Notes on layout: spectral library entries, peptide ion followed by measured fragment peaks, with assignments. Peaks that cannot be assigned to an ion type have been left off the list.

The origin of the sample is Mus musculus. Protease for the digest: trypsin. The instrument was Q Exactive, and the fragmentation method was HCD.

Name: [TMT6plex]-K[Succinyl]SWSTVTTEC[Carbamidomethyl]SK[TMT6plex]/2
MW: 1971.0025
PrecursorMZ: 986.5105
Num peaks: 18
230.170 100 whole tag
358.265 17 y1-H2O
376.276 35 y1
430.286 15 a1
458.281 47 b1
463.308 7 y2
517.319 5 a2
545.311 9 b2
623.338 31 y3
731.390 7 b3
901.464 7 b5-H2O
954.475 19 y6
1018.539 7 b6
1019.544 7 b6 M+1
1053.541 10 y7
1241.623 8 y9
1514.723 6 y11
1515.729 6 y11 M+1
P(correct): 90%

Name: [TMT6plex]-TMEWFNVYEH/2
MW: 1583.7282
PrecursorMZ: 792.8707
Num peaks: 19
102.055 6 imm(E)
110.072 69 imm(H)
120.081 30 imm(F)
136.076 30 imm(Y)
156.077 60 y1
159.091 3 imm(W)
230.170 100 whole tag
267.108 15 y2-H2O
285.119 3 y2
331.218 8 b1
448.180 2 y3
462.258 3 b2
563.306 6 a3
591.300 21 b3
749.387 3 a4
777.380 20 b4
924.447 9 b5
1010.490 2 a6
1038.493 14 b6
P(correct): 99%

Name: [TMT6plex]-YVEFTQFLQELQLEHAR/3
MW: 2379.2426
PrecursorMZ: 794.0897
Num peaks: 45
101.072 16 imm(Q)
102.056 3 imm(E)
110.072 9 imm(H)
120.081 100 imm(F)
175.119 20 y1
209.104 5 int(HA)
212.103 10 int(TQ-H2O)
230.114 8 int(TQ)
230.170 27 whole tag
231.113 14 int(FT-H2O)
240.098 7 int(QE-H2O)
242.150 8 int(LQ)
246.157 9 y2
249.123 2 int(FT)
258.109 5 int(QE)
353.182 2 int(LQE-H2O)
365.240 3 a1
366.189 4 y3-NH3
371.193 5 int(LQE)
383.215 19 y3
393.234 12 b1
464.307 4 a2
492.301 20 b2
494.247 2 y4-H2O
512.260 10 y4
593.350 5 a3
621.345 56 b3
625.343 16 y5
735.389 3 y6-H2O
736.377 2 y6-NH3
740.418 5 a4
753.402 10 y6
768.412 26 b4
851.450 7 b5-H2O
866.489 10 y7
869.466 8 b5
978.516 2 y8-NH3
995.525 9 y8
996.525 9 y8 M+1
997.521 24 b6
1105.577 2 y9-H2O
1106.563 6 y9-NH3
1123.582 5 y9
1124.587 7 y9 M+1
1144.584 2 b7
P(correct): 99%

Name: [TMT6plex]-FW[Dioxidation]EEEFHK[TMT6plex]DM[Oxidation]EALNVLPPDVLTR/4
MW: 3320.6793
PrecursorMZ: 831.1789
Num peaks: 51
102.055 6 imm(E)
110.072 24 imm(H)
112.087 4 imm(R-NH3)
120.081 27 imm(F)
158.092 3 y1-NH3
175.119 25 y1
186.124 6 y3-H2O++
213.087 14 int(PD)
214.119 3 int(NV)
228.134 4 int(LN)
230.170 54 whole tag
259.140 7 y2-NH3
276.167 4 y2
285.135 4 int(FH)
310.140 10 int(PPD)
312.156 9 int(PDV)
350.703 12 y6++
372.224 4 y3-NH3
377.239 4 b1
389.251 5 y3
399.229 40 y7++
409.209 9 int(PPDV)
473.293 7 int(K[TMT6plex]D)
488.319 71 y4
522.294 6 int(PPDVL)
541.946 11 b8+++
580.288 24 b9+++
595.310 7 b2
603.346 25 y5
629.299 9 b10+++
633.787 7 b7++
672.313 33 b11+++
695.993 28 b12+++
700.398 38 y6
724.352 14 b3
733.688 3 b13+++
734.023 6 b13+++ M+1
757.417 3 int(FHK[TMT6plex]D)
771.701 16 b14+++
779.442 5 y7-H2O
780.427 5 y7-NH3
797.452 100 y7
812.411 7 b8++
853.394 18 b4
869.930 18 b9++
910.536 19 y8
954.438 5 a5
982.435 35 b5
1009.603 3 y9
1101.506 5 a6
1129.504 16 b6
P(correct): 90%